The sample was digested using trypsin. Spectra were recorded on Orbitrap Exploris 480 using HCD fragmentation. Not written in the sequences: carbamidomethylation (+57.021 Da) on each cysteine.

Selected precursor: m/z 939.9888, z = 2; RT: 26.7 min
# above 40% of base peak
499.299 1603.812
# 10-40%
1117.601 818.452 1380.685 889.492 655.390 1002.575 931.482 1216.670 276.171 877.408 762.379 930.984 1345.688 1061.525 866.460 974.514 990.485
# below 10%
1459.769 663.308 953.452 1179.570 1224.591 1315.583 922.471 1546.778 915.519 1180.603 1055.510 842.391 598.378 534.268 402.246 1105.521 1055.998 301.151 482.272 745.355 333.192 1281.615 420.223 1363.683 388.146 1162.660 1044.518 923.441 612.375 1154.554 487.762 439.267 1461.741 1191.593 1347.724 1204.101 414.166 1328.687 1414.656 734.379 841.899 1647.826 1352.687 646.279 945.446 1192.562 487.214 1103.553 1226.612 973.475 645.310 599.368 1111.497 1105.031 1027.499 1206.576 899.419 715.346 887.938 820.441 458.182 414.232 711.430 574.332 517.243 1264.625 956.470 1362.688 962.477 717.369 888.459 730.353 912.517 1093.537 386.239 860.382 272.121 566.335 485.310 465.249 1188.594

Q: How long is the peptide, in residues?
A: Residues: 18.

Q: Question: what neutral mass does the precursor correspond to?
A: The neutral mass is 1877.963 Da, from (m/z − 1.00728) × 2.

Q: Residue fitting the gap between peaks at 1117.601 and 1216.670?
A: The spacing comes out at 99.069. That corresponds to valine (V), residue mass 99.068.

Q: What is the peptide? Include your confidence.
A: FKGSNEVDLAYGVPGLGR (very high, 99%)

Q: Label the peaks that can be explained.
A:
- 276.17: b2
- 333.19: b3
- 388.15: int. GSNE
- 402.25: y4
- 420.22: b4
- 482.27: y5-17
- 499.30: y5
- 517.24: b5-17
- 534.27: b5
- 646.28: b6-17
- 655.39: y7
- 663.31: b6
- 734.38: a7
- 745.36: b7-17
- 762.38: b7
- 818.45: y8
- 860.38: b8-17
- 866.46: y17(2+)
- 877.41: b8
- 889.49: y9
- 930.98: precursor-18(2+)
- 931.48: precursor-17(2+)
- 990.49: b9
- 1002.58: y10
- 1061.53: b10
- 1117.60: y11
- 1206.58: b11-18
- 1216.67: y12
- 1224.59: b11
- 1281.62: b12
- 1328.69: y13-17
- 1352.69: a13
- 1380.69: b13
- 1459.77: y14
- 1546.78: y15
- 1603.81: y16
- 1647.83: b16

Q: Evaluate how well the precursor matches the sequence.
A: theoretical_mz=939.9891; error=-0.3 ppm.

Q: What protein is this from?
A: Twitching mobility protein (pilT, Q1DAU3), residues 87 to 104.

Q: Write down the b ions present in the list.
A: b2, b3, b4, b5, b6, b7, b8, b9, b10, b11, b12, b13 and b16.